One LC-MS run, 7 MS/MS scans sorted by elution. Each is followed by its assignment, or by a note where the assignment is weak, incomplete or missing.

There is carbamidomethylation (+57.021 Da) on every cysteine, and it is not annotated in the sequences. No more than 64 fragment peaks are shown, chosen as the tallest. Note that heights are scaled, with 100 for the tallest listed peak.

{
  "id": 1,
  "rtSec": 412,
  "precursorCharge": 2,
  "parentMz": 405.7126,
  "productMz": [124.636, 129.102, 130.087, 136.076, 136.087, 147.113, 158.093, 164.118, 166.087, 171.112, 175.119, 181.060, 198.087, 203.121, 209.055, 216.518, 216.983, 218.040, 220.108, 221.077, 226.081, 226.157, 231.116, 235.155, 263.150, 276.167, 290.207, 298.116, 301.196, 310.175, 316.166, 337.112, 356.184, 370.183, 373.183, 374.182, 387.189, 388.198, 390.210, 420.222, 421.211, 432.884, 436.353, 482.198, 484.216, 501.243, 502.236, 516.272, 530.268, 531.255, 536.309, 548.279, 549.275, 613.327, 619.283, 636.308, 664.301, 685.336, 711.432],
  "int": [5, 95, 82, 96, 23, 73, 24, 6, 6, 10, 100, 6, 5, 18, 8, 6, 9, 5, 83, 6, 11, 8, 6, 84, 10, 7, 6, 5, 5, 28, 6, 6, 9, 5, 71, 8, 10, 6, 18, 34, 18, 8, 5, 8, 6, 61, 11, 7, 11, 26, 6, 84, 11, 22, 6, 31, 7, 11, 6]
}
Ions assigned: 147.113 -> y1 +K, 310.175 -> y2 +Y, 316.166 -> b3 +MIA, 373.183 -> b4 +G, 501.243 -> b5 +Q, 664.301 -> b6 +Y, 129.102 -> y1-H2O, 130.087 -> y1-NH3, 420.222 -> y3-H2O, 421.211 -> y3-NH3, 549.275 -> y5-NH3, 484.216 -> b5-NH3, 636.308 -> a6, 136.076 -> Imm-Y
Sequence: MIAGQYK
ID confidence: toss-up

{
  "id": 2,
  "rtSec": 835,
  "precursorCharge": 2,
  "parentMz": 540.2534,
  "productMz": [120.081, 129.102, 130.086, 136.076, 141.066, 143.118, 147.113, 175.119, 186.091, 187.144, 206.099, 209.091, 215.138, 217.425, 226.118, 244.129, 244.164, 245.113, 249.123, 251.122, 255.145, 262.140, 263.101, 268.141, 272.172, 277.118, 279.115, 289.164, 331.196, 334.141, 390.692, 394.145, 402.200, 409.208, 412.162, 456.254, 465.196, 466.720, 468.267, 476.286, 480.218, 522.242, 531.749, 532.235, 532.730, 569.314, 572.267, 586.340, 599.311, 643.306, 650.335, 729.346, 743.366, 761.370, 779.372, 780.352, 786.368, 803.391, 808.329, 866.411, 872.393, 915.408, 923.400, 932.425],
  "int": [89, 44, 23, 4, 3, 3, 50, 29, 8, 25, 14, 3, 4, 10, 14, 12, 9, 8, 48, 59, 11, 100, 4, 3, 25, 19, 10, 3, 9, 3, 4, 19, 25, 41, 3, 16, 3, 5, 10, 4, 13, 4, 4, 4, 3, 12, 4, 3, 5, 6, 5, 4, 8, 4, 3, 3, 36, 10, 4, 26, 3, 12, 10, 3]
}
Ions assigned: 175.119 -> y1 +R, 272.172 -> y2 +P, 586.340 -> y5 +TGR, 803.391 -> y7 +GC, 402.200 -> y7^2, 932.425 -> y8 +E, 466.720 -> y8^2, 277.118 -> b2 +FE, 334.141 -> b3 +G, 808.329 -> b7, 255.145 -> y2-NH3, 468.267 -> y4-NH3, 569.314 -> y5-NH3, 729.346 -> y6-NH3, 786.368 -> y7-NH3, 915.408 -> y8-NH3, 249.123 -> a2, 531.749 -> parent-NH3^2, 120.081 -> Imm-F
Sequence: FEGCTGRPR
ID confidence: near certain

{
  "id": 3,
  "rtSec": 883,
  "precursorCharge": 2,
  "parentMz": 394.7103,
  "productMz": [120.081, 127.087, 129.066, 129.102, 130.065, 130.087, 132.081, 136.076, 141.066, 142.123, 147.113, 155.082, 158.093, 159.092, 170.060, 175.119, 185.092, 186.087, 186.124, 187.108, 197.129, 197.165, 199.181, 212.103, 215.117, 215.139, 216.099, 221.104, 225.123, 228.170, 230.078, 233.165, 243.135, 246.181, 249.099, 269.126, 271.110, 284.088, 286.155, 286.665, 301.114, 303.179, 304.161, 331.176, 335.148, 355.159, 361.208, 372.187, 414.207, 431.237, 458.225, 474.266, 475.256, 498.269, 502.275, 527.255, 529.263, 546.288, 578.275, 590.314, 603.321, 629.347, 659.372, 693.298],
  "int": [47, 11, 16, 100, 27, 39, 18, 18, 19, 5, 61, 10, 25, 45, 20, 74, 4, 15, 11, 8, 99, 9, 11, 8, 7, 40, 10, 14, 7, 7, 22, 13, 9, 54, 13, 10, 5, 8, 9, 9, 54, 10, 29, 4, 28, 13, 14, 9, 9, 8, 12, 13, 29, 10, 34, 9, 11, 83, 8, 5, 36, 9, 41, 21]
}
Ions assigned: 147.113 -> y1 +K, 246.181 -> y2 +V, 361.208 -> y3 +D, 475.256 -> y4 +N, 546.288 -> y5 +A, 659.372 -> y6 +L, 243.135 -> b2 +EL, 129.102 -> y1-H2O, 130.087 -> y1-NH3, 228.170 -> y2-H2O, 458.225 -> y4-NH3, 529.263 -> y5-NH3, 225.123 -> b2-H2O, 215.139 -> a2, 301.114 -> int AND
Sequence: ELANDVK
ID confidence: near certain

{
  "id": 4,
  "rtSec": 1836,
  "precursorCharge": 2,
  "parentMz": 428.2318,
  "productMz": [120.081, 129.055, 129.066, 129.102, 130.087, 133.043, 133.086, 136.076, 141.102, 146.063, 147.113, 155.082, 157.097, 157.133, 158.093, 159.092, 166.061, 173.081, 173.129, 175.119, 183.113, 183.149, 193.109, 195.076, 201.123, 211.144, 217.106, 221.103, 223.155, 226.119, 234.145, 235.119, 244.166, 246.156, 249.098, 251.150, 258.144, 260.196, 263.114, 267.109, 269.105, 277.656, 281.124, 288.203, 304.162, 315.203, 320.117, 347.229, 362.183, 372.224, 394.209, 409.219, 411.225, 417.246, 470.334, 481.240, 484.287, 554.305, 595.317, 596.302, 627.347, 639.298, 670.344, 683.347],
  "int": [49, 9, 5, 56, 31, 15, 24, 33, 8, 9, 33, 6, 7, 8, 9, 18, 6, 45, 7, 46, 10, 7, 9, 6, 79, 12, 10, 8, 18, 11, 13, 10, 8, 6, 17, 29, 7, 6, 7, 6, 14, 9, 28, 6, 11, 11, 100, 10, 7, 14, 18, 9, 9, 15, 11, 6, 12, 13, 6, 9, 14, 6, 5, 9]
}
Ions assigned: 147.113 -> y1 +K, 260.196 -> y2 +I, 347.229 -> y3 +S, 251.150 -> b2 +HL, 129.102 -> y1-H2O, 130.087 -> y1-NH3, 362.183 -> b3-H2O, 223.155 -> a2
Sequence: HLEESIK
ID confidence: very likely

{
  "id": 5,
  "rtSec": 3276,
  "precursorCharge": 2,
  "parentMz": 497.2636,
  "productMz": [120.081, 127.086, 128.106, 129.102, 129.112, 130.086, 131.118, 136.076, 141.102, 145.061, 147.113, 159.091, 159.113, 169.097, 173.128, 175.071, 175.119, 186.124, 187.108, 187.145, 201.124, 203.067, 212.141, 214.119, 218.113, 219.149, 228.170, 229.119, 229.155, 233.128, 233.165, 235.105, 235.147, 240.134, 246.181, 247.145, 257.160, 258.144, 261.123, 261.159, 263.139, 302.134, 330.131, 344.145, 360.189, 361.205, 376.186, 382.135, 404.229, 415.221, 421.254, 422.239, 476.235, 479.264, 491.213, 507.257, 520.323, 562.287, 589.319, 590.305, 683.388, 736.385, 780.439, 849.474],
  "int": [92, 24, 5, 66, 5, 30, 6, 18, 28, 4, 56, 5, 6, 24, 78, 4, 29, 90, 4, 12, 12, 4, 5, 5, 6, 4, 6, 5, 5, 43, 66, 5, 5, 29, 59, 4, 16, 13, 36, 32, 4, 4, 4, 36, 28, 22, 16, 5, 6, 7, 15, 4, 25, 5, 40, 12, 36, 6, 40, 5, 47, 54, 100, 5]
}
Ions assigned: 147.113 -> y1 +K, 246.181 -> y2 +V, 361.205 -> y3 +D, 476.235 -> y4 +D, 589.319 -> y5 +L, 736.385 -> y6 +F, 849.474 -> y7 +I, 145.061 -> b2 +GS, 258.144 -> b3 +I, 129.102 -> y1-H2O, 130.086 -> y1-NH3, 228.170 -> y2-H2O, 229.155 -> y2-NH3, 240.134 -> b3-H2O, 330.131 -> int DDV, 344.145 -> int LDD, 376.186 -> int FLD, 491.213 -> int FLDD, 120.081 -> Imm-F
Sequence: GSIFLDDVK
ID confidence: near certain

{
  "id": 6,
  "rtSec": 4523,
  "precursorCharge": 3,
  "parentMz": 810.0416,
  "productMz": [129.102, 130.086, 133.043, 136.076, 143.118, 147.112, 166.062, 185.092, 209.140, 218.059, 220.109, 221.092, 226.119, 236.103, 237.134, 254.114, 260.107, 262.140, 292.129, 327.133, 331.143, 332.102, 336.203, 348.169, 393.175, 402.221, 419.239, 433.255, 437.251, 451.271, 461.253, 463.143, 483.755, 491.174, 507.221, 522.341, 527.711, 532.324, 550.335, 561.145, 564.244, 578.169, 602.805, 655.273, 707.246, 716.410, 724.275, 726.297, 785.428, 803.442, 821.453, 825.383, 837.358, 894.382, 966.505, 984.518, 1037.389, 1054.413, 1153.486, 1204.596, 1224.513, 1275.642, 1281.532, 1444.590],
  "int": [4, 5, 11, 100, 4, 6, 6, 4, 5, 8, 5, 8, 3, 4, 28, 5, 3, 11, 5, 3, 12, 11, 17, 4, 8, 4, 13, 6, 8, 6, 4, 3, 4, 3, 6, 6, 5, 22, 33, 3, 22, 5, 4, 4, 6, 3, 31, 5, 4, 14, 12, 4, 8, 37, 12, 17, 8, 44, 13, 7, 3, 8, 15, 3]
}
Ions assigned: 147.112 -> y1 +K, 262.140 -> y2 +D, 393.175 -> y3 +M, 507.221 -> y4 +N, 254.114 -> y4^2, 564.244 -> y5 +G, 724.275 -> y6 +C, 837.358 -> y7 +L, 894.382 -> y8 +G, 1054.413 -> y9 +C, 527.711 -> y9^2, 1153.486 -> y10 +V, 1224.513 -> y11 +A, 1281.532 -> y12 +G, 1444.590 -> y13 +Y, 237.134 -> b2 +VH, 336.203 -> b3 +V, 437.251 -> b4 +T, 550.335 -> b5 +L, 821.453 -> b8 +PSS, 984.518 -> b9 +Y, 1204.596 -> b11 +YG, 602.805 -> b11^2, 1275.642 -> b12 +A, 129.102 -> y1-H2O, 130.086 -> y1-NH3, 707.246 -> y6-NH3, 1037.389 -> y9-NH3, 419.239 -> b4-H2O, 532.324 -> b5-H2O, 716.410 -> b7-H2O, 803.442 -> b8-H2O, 402.221 -> b8-H2O^2, 966.505 -> b9-H2O, 483.755 -> b9-H2O^2, 209.140 -> a2, 522.341 -> a5, 185.092 -> int PS, 218.059 -> int CG, 221.092 -> int YG, 260.107 -> int VC, 292.129 -> int YGA, 327.133 -> int YY, 331.143 -> int AVC, 332.102 -> int CGN, 463.143 -> int CGNM, 491.174 -> int CGLC, 655.273 -> int PSSYYG, 133.043 -> Imm-C(cam), 136.076 -> Imm-Y
Sequence: VHVTLPSSYYGAVCGLCGNMDK
ID confidence: near certain

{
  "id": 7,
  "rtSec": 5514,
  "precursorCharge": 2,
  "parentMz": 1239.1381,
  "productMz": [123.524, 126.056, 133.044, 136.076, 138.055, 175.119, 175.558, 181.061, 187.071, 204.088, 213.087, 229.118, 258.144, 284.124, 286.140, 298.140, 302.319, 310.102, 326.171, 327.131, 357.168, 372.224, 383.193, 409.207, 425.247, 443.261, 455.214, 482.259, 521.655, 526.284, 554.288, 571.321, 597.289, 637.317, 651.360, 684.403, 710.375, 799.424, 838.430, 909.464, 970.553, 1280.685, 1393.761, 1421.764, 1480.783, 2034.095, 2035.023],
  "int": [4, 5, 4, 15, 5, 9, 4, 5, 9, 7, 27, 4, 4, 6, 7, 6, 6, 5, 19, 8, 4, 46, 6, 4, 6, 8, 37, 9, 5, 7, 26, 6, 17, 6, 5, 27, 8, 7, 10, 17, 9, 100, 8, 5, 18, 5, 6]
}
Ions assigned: 372.224 -> y4, 443.261 -> y5 +A, 571.321 -> y6 +Q, 684.403 -> y7 +I, 799.424 -> y8 +D, 1280.685 -> y13, 1393.761 -> y14 +L, 187.071 -> b2 +GE, 286.140 -> b3 +V, 2035.023 -> b20, 554.288 -> y6-NH3, 258.144 -> a3, 213.087 -> int PD, 229.118 -> int EV, 284.124 -> int APD, 326.171 -> int PDL, 383.193 -> int PGVE, 455.214 -> int PDLE, 482.259 -> int PGVEV, 597.289 -> int PGVEVD
Sequence: GEVSAPDLEVSLPGVEVDIQAPGAK
ID confidence: very likely

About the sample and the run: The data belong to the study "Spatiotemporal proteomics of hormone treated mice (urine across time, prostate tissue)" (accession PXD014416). The sample was sourced from Mus musculus. For digestion, trypsin was used. The peptide ions were fragmented by HCD; the mass spectrometer was Q Exactive.